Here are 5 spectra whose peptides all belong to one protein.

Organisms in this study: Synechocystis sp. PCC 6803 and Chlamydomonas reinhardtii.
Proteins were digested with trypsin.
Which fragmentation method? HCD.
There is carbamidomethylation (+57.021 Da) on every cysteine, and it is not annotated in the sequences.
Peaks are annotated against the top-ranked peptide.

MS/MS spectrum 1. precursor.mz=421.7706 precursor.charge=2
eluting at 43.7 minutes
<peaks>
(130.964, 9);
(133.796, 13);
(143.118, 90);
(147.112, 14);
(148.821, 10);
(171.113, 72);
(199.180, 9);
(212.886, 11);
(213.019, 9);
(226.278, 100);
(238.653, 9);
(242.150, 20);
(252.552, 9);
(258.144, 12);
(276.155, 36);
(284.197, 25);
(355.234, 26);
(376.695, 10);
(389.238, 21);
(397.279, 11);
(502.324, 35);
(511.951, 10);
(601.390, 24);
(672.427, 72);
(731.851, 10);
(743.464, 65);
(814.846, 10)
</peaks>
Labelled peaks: 147.112 = y1 +K | 276.155 = y2 +E | 389.238 = y3 +I | 502.324 = y4 +L | 601.390 = y5 +V | 672.427 = y6 +A | 743.464 = y7 +A | 171.113 = b2 +VA | 242.150 = b3 +A | 258.144 = y2-H2O | 143.118 = a2 | 284.197 = internal AVL | 355.234 = internal AAVL | 397.279 = internal AVLI
Peptide call: VAAVLIEK
Estimated probability: 0.99

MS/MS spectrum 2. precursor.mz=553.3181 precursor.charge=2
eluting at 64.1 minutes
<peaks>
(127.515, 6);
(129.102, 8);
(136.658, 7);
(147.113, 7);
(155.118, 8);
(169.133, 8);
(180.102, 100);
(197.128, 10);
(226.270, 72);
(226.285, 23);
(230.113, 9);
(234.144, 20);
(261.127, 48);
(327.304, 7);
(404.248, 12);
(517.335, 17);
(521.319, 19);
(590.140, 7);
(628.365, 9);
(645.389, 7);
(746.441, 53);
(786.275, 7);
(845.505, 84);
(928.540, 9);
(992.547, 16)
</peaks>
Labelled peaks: 147.113 = y1 +K | 234.144 = y2 +S | 404.248 = y4 +GL | 517.335 = y5 +L | 645.389 = y6 +Q | 746.441 = y7 +T | 845.505 = y8 +V | 992.547 = y9 +M(+15.99) | 261.127 = b2 +LM(+15.99) | 129.102 = y1-H2O | 628.365 = y6-NH3 | 928.540 = y9-CH4SO | 197.128 = b2-CH4SO | 521.319 = precursor-CH4SO++ | 230.113 = internal TQ
Peptide call: LM(+15.99)VTQLGLSK
Estimated probability: 0.99

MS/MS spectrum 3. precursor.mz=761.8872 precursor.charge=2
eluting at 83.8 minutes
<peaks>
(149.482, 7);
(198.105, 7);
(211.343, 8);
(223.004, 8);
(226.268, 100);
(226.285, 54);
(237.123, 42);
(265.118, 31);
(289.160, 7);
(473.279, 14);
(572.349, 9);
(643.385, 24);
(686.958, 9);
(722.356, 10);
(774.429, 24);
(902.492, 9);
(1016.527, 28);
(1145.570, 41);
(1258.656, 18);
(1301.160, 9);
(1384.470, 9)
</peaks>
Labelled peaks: 289.160 = y3 +GGR | 473.279 = y5 +AL | 572.349 = y6 +V | 643.385 = y7 +A | 774.429 = y8 +M | 902.492 = y9 +Q | 1016.527 = y10 +N | 1145.570 = y11 +E | 1258.656 = y12 +L | 265.118 = b2 +TY | 237.123 = a2
Peptide call: TYLENQMAVALGGR
Estimated probability: 0.99

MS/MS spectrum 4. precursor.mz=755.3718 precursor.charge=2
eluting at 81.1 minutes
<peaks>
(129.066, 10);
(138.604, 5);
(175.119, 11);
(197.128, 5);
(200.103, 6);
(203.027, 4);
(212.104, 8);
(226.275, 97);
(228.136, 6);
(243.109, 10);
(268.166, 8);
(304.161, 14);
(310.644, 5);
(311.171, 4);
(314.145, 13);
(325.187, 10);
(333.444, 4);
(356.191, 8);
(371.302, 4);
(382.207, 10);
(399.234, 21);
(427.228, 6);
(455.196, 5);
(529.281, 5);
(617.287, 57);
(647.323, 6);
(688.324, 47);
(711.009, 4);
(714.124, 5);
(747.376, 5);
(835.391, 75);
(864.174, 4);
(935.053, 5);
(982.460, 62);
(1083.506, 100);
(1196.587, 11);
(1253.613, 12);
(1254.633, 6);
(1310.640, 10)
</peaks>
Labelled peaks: 175.119 = y1 +R | 304.161 = y2 +E | 617.287 = y5 +PSE | 688.324 = y6 +A | 835.391 = y7 +F | 982.460 = y8 +F | 1083.506 = y9 +T | 1196.587 = y10 +L | 1253.613 = y11 +G | 1310.640 = y12 +G | 129.066 = b2 +GA | 200.103 = b3 +A | 314.145 = b5 +GG | 427.228 = b6 +L | 399.234 = a6
Peptide call: GAAGGLTFFAPSEER
Estimated probability: 0.99

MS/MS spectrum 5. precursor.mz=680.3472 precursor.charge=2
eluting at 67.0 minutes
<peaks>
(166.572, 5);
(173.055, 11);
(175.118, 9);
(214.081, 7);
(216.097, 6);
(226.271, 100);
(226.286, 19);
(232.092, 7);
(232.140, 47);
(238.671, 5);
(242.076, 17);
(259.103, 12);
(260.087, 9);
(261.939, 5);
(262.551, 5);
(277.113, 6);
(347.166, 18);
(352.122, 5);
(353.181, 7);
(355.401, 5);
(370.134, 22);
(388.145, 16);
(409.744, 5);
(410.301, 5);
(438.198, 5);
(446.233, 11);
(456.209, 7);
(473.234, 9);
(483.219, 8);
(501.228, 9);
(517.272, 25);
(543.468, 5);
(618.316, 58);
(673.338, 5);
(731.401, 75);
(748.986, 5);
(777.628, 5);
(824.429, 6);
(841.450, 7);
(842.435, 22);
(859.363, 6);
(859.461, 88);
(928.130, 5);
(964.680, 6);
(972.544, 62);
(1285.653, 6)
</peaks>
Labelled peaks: 175.118 = y1 +R | 232.140 = y2 +G | 347.166 = y3 +D | 446.233 = y4 +V | 517.272 = y5 +A | 618.316 = y6 +T | 731.401 = y7 +L | 859.461 = y8 +Q | 972.544 = y9 +L | 173.055 = b2 +DG | 260.087 = b3 +S | 388.145 = b4 +Q | 501.228 = b5 +L | 841.450 = y8-H2O | 842.435 = y8-NH3 | 242.076 = b3-H2O | 370.134 = b4-H2O | 483.219 = b5-H2O | 232.092 = a3 | 473.234 = a5 | 216.097 = internal SQ
Peptide call: DGSQLQLTAVDGR
Estimated probability: 0.99

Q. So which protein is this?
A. AAA+ ATPase domain-containing protein (CHLRE_12g485800v5, A8IL08, Chlamydomonas reinhardtii).

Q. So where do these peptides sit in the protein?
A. DGSQLQLTAVDGR (153-165), GAAGGLTFFAPSEER (548-562), TYLENQMAVALGGR (571-584), LMVTQLGLSK (613-622), VAAVLIEK (685-692).

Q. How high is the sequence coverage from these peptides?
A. Coverage 8% (60/727 residues).